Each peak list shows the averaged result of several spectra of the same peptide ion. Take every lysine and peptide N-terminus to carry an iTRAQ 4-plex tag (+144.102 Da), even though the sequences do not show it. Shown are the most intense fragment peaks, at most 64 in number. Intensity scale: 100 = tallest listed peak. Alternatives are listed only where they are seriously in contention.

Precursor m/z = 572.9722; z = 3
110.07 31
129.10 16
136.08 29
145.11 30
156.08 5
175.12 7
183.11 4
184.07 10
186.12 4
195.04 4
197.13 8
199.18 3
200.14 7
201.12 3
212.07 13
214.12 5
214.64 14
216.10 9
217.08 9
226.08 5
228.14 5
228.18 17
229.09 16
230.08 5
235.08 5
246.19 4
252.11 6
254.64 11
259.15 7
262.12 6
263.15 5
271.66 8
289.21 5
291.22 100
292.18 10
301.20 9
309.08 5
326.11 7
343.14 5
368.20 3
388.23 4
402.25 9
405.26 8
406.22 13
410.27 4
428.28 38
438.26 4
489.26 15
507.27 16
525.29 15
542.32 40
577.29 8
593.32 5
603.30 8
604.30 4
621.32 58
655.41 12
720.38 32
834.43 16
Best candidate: FNTNVNNNINHK 99%
Mods: only the fixed ones; Elemental formula: C68[13C]6H117N23[15N]2O22; Explained intensity: 69%; Backbone bonds with an ion: 10 of 11; Order not shown by the fragments: none
Interpreted peaks: [(110.07, "imm. H"), (145.11, "intact tag"), (186.12, "internal NV-CO"), (200.14, "internal NI-CO"), (214.12, "internal NV"), (214.64, "y2 2+"), (216.10, "internal NT"), (228.14, "internal NI"), (229.09, "internal NN"), (252.11, "internal NH"), (263.15, "y3-NH3 2+"), (271.66, "y3 2+"), (291.22, "y1"), (292.18, "b1"), (343.14, "internal NNN"), (406.22, "b2"), (410.27, "y2-H2O"), (428.28, "y2"), (489.26, "b3-H2O"), (507.27, "b3"), (525.29, "y3-NH3"), (542.32, "y3"), (593.32, "a4"), (603.30, "b4-H2O"), (621.32, "b4"), (655.41, "y4"), (720.38, "b5"), (834.43, "b6")]

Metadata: Taxon: Plasmodium falciparum. Note that fragmentation was by HCD.